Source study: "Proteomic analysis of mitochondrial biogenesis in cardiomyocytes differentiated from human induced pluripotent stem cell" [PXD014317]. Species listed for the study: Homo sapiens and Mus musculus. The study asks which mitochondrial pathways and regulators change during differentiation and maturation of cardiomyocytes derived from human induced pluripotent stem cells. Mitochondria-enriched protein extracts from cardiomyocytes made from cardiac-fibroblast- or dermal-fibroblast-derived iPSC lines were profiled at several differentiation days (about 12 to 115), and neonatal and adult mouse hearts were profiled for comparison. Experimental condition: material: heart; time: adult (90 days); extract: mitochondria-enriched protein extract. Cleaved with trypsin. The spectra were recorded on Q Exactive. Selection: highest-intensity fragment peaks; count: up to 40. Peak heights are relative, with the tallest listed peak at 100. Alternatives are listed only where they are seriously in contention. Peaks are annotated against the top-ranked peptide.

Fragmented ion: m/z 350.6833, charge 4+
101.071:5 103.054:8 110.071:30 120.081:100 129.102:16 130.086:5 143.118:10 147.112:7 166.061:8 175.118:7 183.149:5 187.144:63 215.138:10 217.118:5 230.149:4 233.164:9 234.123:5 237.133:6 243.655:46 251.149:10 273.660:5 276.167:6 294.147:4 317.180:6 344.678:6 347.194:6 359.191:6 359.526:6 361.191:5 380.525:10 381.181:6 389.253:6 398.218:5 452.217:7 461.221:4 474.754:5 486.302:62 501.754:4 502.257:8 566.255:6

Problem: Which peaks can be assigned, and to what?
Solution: {"147.112": "y1", "294.147": "y2", "381.181": "y3", "452.217": "y4", "566.255": "y5", "501.754": "y9 2+", "380.525": "y10 3+", "398.218": "b3", "361.191": "b6 2+", "474.754": "b8 2+", "129.102": "y1-H2O", "130.086": "y1-NH3", "230.149": "y2-CH4SO", "317.180": "y3-CH4SO", "502.257": "y5-CH4SO", "233.164": "a2", "461.221": "int HVSH", "110.071": "Imm-H", "120.081": "Imm-F"}

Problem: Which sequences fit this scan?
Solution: FIHVSHLNASM[Oxidation]K (99%)

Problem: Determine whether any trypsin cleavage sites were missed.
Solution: No missed sites.